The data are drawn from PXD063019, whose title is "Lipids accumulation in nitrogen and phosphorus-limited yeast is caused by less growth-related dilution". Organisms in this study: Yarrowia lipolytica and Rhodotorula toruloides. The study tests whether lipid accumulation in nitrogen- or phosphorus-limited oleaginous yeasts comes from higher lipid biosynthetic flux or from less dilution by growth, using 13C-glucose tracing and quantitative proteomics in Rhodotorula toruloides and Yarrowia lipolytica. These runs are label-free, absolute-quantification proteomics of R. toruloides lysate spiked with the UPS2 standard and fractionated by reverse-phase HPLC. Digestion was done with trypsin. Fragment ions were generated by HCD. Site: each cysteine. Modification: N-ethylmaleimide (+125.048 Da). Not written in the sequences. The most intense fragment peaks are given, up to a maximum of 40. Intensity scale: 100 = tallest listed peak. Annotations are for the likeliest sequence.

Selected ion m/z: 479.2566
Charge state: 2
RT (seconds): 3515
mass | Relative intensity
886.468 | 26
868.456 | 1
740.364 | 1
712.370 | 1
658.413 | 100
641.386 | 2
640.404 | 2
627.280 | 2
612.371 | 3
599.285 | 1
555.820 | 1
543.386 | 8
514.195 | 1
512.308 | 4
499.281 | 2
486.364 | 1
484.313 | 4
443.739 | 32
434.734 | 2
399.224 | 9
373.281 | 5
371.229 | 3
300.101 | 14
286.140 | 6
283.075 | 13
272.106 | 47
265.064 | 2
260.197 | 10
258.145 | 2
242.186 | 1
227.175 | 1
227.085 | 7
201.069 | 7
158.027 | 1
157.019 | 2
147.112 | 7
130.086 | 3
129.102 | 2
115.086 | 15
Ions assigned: {"147.112": "y1 +K", "260.197": "y2 +L", "373.281": "y3 +L", "486.364": "y4 +L", "543.386": "y5 +G", "658.413": "y6 +N[Deamidated]", "886.468": "y7 +C", "443.739": "y7^2", "300.101": "b2 +AC", "129.102": "y1-18", "130.086": "y1-17", "242.186": "y2-18", "641.386": "y6-17", "272.106": "a2", "227.175": "internal LL", "286.140": "internal N[Deamidated]GL", "399.224": "internal N[Deamidated]GLL", "514.195": "internal CN[Deamidated]GL"}
Possible identities: {"ACN[Deamidated]GLLLK": "99%"}
Share of listed intensity explained: 79%
Cleavages seen: 7 of 7
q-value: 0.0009
Observed mass: 956.499 Da
Residues the ladder does not order: none